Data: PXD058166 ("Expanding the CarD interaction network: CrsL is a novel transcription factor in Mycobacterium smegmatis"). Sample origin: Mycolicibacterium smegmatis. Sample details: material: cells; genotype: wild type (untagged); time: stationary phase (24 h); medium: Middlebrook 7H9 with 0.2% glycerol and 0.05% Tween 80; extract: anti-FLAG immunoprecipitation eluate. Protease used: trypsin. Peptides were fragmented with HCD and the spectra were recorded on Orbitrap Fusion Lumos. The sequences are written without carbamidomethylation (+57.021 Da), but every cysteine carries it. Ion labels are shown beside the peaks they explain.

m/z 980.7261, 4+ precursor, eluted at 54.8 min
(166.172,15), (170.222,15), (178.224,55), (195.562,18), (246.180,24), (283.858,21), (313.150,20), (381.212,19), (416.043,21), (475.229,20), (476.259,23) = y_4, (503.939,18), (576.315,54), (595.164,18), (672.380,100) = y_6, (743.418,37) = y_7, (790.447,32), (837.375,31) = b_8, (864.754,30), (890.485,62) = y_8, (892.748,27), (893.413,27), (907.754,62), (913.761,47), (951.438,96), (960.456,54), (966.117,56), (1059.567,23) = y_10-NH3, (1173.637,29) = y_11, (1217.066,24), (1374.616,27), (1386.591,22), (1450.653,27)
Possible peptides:
1) [Acetyl]-SASSEHPVPDSVDVPAPEHPAAETPEAPSVFAPVPGFR (confidence 60%)
Precursor neutral mass: 3918.875 Da